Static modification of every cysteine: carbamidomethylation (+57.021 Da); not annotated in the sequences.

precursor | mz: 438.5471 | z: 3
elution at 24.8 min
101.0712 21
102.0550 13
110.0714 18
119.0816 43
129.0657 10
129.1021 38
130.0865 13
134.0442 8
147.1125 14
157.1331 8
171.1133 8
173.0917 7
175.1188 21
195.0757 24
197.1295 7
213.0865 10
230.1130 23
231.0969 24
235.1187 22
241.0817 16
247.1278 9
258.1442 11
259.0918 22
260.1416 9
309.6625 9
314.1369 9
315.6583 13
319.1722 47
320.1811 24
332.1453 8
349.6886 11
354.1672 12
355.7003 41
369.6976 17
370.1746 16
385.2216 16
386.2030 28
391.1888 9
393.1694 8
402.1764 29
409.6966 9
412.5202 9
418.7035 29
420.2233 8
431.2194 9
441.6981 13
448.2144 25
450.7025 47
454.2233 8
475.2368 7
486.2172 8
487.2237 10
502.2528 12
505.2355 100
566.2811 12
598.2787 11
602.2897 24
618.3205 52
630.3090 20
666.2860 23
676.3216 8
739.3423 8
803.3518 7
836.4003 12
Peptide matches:
1) TQLAPHSEQM(ox)R (99%)
PTMs: oxidation on M10
Molecular formula: C53H88N18O19S
Theoretical neutral mass: 1312.6194 Da
Error: +0.1 ppm
Matched intensity: 30%
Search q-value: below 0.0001
Measured neutral mass: 1312.619 Da
Fragment annotation:
101.0712 21 Imm-Q
102.0550 13 Imm-E
110.0714 18 Imm-H
119.0816 43 unassigned
129.0657 10 unassigned
129.1021 38 unassigned
130.0865 13 unassigned
134.0442 8 unassigned
147.1125 14 unassigned
157.1331 8 unassigned
171.1133 8 unassigned
173.0917 7 unassigned
175.1188 21 y1
195.0757 24 unassigned
197.1295 7 unassigned
213.0865 10 b2-NH3
230.1130 23 b2
231.0969 24 unassigned
235.1187 22 unassigned
241.0817 16 unassigned
247.1278 9 unassigned
258.1442 11 unassigned
259.0918 22 unassigned
260.1416 9 unassigned
309.6625 9 unassigned
314.1369 9 unassigned
315.6583 13 unassigned
319.1722 47 unassigned
320.1811 24 unassigned
332.1453 8 unassigned
349.6886 11 unassigned
354.1672 12 unassigned
355.7003 41 unassigned
369.6976 17 unassigned
370.1746 16 y6-CH4SO++
385.2216 16 unassigned
386.2030 28 unassigned
391.1888 9 unassigned
393.1694 8 y6-H2O++
402.1764 29 y6++
409.6966 9 unassigned
412.5202 9 unassigned
418.7035 29 y7-CH4SO++
420.2233 8 unassigned
431.2194 9 unassigned
441.6981 13 y7-H2O++
448.2144 25 unassigned
450.7025 47 y7++
454.2233 8 y8-CH4SO++
475.2368 7 unassigned
486.2172 8 y8++
487.2237 10 unassigned
502.2528 12 unassigned
505.2355 100 unassigned
566.2811 12 unassigned
598.2787 11 y10-NH3++
602.2897 24 y5-CH4SO
618.3205 52 unassigned
630.3090 20 unassigned
666.2860 23 y5
676.3216 8 unassigned
739.3423 8 y6-CH4SO
803.3518 7 y6
836.4003 12 y7-CH4SO

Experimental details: The origin of the sample is Mus musculus. Experimental condition: genotype: wild type; material: skeletal muscle; extract: integral membrane fraction (carbonate-extracted); time: adult. Digestion protease: trypsin.